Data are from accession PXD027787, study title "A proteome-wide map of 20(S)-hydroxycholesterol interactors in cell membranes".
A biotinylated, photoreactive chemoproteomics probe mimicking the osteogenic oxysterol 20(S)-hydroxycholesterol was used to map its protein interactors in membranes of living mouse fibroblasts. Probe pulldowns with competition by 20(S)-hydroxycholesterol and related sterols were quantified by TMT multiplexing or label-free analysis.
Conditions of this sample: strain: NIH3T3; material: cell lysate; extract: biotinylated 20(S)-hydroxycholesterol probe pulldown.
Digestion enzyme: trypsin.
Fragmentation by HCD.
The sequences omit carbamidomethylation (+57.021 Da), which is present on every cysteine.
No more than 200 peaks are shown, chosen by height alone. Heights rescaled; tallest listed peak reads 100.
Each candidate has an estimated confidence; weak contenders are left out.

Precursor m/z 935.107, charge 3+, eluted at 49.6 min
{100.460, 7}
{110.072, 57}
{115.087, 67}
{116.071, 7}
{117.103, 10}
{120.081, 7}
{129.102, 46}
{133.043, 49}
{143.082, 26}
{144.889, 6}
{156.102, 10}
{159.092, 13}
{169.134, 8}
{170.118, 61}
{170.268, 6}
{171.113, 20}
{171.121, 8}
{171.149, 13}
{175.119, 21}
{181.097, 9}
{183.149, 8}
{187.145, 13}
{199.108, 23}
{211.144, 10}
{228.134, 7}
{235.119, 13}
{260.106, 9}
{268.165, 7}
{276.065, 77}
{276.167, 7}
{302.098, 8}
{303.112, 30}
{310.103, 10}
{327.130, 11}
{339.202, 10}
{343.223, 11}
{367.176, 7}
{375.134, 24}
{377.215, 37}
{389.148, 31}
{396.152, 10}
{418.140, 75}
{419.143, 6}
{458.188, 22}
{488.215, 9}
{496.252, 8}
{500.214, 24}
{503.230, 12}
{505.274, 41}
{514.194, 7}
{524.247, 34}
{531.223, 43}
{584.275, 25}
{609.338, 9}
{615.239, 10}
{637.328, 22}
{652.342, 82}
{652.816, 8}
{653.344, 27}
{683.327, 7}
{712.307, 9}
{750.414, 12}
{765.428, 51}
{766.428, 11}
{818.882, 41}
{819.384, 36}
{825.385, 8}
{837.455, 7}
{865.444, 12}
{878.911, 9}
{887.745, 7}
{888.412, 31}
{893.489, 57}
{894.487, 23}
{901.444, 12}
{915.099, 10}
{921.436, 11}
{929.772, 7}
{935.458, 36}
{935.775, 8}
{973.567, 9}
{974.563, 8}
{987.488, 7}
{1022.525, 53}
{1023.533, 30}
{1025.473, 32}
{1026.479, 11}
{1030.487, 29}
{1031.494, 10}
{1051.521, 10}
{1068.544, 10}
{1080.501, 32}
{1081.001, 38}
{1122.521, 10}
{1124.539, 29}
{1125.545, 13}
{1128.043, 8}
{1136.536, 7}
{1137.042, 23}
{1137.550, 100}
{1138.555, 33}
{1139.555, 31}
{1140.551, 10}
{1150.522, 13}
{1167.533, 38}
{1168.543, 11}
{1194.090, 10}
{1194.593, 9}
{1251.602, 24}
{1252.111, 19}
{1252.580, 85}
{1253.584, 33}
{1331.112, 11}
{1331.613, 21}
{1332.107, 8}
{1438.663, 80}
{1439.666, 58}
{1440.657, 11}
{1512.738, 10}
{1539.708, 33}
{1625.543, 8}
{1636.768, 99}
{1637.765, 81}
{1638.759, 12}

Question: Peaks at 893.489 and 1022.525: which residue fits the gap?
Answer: That is a gap of 129.036, so it matches glutamate (E) (residue mass 129.043).

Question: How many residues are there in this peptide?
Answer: It has 22 residues.

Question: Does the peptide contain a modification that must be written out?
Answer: Yes, the peptide bears carbamylation on the N-terminus.

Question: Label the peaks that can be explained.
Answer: y1 (175.119), y2 (276.167), y3 (377.215), y4 (505.274), y5 (652.342), y6 (765.428), y7 (893.489), y8 (1022.525), y9 (1137.550), y10 (1252.580), y11 (1438.663), y12 (1539.708), y13 (1636.768), y13++ (818.882), y17++ (1080.501), y18++ (1137.042), y21++ (1331.112), y21+++ (887.745), b1 (143.082), b2 (303.112), b3 (418.140), b4 (531.223), b7 (901.444), b8 (1030.487), b9 (1167.533), b9++ (584.275), b11++ (683.327), y18-H2O++ (1128.043), b9-NH3 (1150.522), a1 (115.087), a4 (503.230), a9 (1139.555), int. PT-CO (171.113), int. PT-H2O (181.097), int. PT (199.108), int. HP (235.119), int. CD (276.065), int. CDL (389.148), int. EEH (396.152), int. PTWD (500.214), int. KEEH (524.247), int. PTWDD (615.239), Imm-H (110.072), Imm-F (120.081), Imm-C(cam) (133.043), Imm-W (159.092), b3 isotope (419.143), y5 isotope (653.344), y6 isotope (766.428), y13++ isotope (819.384), y7 isotope (894.487), y8 isotope (1023.533), b8 isotope (1031.494), y17++ isotope (1081.001), y9 isotope (1138.555), a9 isotope (1140.551), b9 isotope (1168.543), y10 isotope (1253.584), y21++ isotope (1331.613), y21++ 2nd isotope (1332.107), y11 isotope (1439.666), y13 isotope (1637.765), y13 2nd isotope (1638.759)

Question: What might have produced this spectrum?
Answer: [+43.0058]-VCDLLKEEHPTWDDEQLFQTTR
How sure: 0.90